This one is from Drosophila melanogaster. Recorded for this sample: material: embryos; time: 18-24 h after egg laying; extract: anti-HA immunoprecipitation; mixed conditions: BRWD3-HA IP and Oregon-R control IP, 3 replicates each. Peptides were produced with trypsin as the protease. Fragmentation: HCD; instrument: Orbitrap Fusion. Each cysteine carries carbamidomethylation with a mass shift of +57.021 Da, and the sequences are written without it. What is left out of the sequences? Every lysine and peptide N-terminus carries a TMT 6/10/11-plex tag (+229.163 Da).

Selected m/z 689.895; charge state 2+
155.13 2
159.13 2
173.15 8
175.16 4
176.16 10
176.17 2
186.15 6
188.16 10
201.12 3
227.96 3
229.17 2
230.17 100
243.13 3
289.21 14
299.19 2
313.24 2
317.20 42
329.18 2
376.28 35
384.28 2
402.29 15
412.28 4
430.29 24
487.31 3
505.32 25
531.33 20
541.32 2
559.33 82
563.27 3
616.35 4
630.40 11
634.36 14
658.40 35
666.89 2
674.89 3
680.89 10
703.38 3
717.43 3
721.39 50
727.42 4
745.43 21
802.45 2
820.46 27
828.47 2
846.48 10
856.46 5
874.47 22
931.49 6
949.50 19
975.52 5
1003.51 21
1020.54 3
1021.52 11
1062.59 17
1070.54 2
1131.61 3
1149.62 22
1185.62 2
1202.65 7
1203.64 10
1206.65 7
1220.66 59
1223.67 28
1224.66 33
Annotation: 230.17: whole tag | 243.13: int(LE) | 289.21: a1 | 317.20: b1 | 376.28: y1 | 402.29: a2 | 412.28: b2-H2O | 430.29: b2 | 487.31: y2-H2O | 505.32: y2 | 531.33: a3 | 541.32: b3-H2O | 559.33: b3 | 616.35: y3-H2O | 630.40: a4 | 634.36: y3 | 658.40: b4 | 680.89: prec-H2O++ | 703.38: y4-H2O | 717.43: a5 | 721.39: y4 | 727.42: b5-H2O | 745.43: b5 | 802.45: y5-H2O | 820.46: y5 | 846.48: a6 | 856.46: b6-H2O | 874.47: b6 | 931.49: y6-H2O | 949.50: y6 | 975.52: a7 | 1003.51: b7 | 1062.59: y7
Top candidate: SLEVSEEK - almost certain, 99%
Calculated monoisotopic mass: 1377.7757 Da
Share of listed intensity explained: 72%
Backbone bonds with an ion: 7 of 7
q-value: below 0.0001
Precursor neutral mass: 1377.775 Da
Residues whose order the peaks leave open: none